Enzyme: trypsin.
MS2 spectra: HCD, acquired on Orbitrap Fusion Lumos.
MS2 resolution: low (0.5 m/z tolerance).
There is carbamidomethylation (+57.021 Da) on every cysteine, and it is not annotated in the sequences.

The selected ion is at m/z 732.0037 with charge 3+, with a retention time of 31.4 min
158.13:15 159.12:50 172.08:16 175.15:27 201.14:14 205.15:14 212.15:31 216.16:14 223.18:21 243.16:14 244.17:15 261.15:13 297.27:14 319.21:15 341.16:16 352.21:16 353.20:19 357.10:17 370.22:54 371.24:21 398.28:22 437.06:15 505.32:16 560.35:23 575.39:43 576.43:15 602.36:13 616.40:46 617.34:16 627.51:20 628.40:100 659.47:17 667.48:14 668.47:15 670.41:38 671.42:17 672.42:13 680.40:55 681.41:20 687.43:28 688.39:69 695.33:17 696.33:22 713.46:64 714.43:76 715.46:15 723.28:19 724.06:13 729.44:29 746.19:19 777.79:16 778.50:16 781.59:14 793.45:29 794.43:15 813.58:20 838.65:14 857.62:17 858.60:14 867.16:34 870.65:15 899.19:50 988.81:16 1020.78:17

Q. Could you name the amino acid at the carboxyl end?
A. R (arginine).

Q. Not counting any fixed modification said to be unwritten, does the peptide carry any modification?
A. Yes, it carries oxidation on M18.

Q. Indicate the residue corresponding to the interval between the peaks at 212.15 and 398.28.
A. The residue mass of tryptophan (W) is 186.08, which matches the gap of 186.13.

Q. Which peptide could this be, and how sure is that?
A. GPGWGNATSSENDKITEM(+15.99)QR (0.99)

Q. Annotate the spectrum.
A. 158.13 [y1-17], 159.12 [immonium W], 175.15 [y1], 212.15 [b3], 370.22 [a4], 398.28 [b4], 628.40 [b13-18^2], 680.40 [y5], 681.41 [y5 iso1], 713.46 [y19^3 or a8], 793.45 [y6], 794.43 [y6 iso1], 813.58 [y14^2], 870.65 [y15^2], 899.19 [y16^2], 1020.78 [y18^2]

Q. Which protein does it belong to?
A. Uncharacterized protein (Tb10.26.0630, Q389K6), residues 240 to 259.

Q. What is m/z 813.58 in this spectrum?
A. The peak at m/z 813.58 is y14^2: the last 14 residues (ATSSENDKITEMQR), charge 2+.

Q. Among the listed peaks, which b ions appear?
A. b3 and b4.

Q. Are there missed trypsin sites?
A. 1, namely after K14.